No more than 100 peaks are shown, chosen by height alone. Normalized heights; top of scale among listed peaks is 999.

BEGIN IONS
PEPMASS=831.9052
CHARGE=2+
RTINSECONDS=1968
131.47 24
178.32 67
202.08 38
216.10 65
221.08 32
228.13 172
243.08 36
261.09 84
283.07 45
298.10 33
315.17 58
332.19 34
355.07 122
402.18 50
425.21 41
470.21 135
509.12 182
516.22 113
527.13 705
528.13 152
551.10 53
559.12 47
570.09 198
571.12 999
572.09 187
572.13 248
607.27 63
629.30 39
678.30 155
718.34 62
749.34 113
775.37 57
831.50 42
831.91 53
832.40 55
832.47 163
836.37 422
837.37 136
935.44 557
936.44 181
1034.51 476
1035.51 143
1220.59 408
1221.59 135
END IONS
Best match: INSQWVVSAAHC(+57.02)YK
P(correct): 99%
Competing matches: none in contention
Mods: carbamidomethylation on C12; Termini: one end was not made by the enzyme; Order taken from the database: C12-K14
What each peak is:
935.44: y8
1034.51: y9
836.37: y7
1220.59: y10
936.44: y8 isotope
228.13: b2
678.30: y5
1035.51: y9 isotope
837.37: y7 isotope
470.21: y3
1221.59: y10 isotope
749.34: y6
516.22: int NSQW
216.10: int SQ
607.27: y4
718.34: y12++
315.17: b3
775.37: y13++
831.91: precursor++
402.18: int SQW
425.21: b4-H2O
629.30: b5
202.08: int NS
298.10: int HC(+57.02)

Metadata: For digestion, trypsin was used. Acquisition: HCD on Orbitrap Fusion Lumos.